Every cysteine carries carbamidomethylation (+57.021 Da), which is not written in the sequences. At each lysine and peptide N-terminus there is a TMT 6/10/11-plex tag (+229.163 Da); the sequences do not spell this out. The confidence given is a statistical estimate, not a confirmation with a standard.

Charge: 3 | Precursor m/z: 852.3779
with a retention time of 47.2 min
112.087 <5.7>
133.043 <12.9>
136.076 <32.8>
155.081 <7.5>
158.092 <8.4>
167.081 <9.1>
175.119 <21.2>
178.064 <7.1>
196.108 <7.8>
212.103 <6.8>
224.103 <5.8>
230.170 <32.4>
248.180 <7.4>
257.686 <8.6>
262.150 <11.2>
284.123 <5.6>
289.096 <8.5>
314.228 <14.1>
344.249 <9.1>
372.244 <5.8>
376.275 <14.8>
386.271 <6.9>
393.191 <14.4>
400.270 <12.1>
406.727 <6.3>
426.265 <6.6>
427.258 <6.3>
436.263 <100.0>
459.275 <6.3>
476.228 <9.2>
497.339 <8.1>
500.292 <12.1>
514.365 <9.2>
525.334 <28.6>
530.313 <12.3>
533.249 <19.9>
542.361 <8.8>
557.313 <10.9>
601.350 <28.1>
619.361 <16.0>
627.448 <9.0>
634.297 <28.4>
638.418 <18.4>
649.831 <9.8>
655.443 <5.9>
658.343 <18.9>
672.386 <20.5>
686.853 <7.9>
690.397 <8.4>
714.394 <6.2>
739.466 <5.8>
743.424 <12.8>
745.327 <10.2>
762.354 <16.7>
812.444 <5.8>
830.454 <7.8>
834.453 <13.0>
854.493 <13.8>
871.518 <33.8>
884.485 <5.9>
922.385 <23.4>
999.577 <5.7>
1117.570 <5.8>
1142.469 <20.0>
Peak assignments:
- 112.087: imm(R-NH3)
- 133.043: imm(C(cam))
- 136.076: imm(Y)
- 158.092: y1-NH3
- 175.119: y1
- 230.170: tag ion
- 262.150: y2
- 289.096: internal CQ
- 386.271: b1
- 393.191: y3
- 426.265: b2-NH3
- 427.258: b6-H2O++
- 436.263: b6++
- 476.228: y4-H3PO4
- 500.292: b7++
- 514.365: a3
- 525.334: b3-NH3
- 533.249: y5-H3PO4
- 542.361: b3
- 557.313: b8++
- 627.448: a4
- 634.297: y6-H3PO4
- 638.418: b4-NH3
- 649.831: b10-NH3++
- 655.443: b4
- 658.343: b10++
- 686.853: b11++
- 739.466: b5-NH3
- 762.354: y7-H3PO4
- 854.493: b6-NH3
- 871.518: b6
- 922.385: y8-H3PO4
- 999.577: b7
- 1142.469: y10-H3PO4
ID: RGVITDQNSDGYCQTGT[Phospho]MSR 0.95
Chemical formula: C96[13C]4H165N31[15N]O40PS2
Monoisotopic mass: 2554.1144 Da
Precursor mass error: -1.0 ppm
Matched intensity: 66%
Backbone bonds with an ion: 11 of 19
Organism: Homo sapiens
Residues the ladder does not order: G2-V3, T5-D6, S9-D10, Y12-T17

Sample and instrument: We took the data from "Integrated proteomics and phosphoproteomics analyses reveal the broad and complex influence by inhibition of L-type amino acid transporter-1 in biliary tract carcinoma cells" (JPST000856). Material from Homo sapiens was analysed. Experimental condition: strain: KKU-213; material: biliary tract cancer cells; extract: IMAC phosphopeptide enrichment. Proteins were cut into peptides with trypsin. Recorded on Q Exactive.